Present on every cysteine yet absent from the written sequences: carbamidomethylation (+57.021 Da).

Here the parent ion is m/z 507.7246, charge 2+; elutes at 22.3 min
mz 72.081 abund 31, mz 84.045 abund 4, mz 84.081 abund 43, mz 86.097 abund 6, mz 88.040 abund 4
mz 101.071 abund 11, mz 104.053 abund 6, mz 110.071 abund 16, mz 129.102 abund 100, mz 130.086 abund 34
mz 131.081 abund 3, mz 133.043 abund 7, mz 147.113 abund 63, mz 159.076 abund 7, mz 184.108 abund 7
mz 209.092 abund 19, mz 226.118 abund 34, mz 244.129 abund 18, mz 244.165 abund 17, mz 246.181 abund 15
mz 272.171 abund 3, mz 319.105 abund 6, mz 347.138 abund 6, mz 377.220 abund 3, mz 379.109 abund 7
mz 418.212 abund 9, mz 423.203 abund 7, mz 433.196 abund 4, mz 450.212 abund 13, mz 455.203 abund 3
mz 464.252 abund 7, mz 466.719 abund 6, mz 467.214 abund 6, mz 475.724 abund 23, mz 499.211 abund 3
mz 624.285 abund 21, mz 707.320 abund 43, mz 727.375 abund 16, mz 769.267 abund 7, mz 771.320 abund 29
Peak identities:
  147.113 y1
  246.181 y2
  377.220 y3
  464.252 y4
  624.285 y5
  771.320 y6
  450.212 y7^2
  244.129 b2
  769.267 b6
  129.102 y1-18
  130.086 y1-17
  707.320 y6-64
  418.212 y7-64^2
  226.118 b2-18
  88.040 a1
  475.724 prec-64^2
  499.211 prec-17^2
  379.109 CSM internal
  72.081 imm. V
  84.081 imm. K-17
  104.053 imm. M
  133.043 imm. C(cam)
Sequences that fit: {"DKM[Oxidation]CSMVK": "secure"}
Mods: oxidation on M3; Formula: C39H71N11O14S3; Theoretical neutral mass: 1013.4344 Da; Mass error: +0.2 ppm; Intensity explained: 78%; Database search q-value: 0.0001; Residues whose order the peaks leave open: none

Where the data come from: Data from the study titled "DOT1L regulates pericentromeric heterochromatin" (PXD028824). The sample analysed here came from Mus musculus. Sample details: material: embryonic stem cells. Proteolytic enzyme: trypsin. Tandem mass spectra were obtained on Q Exactive Plus.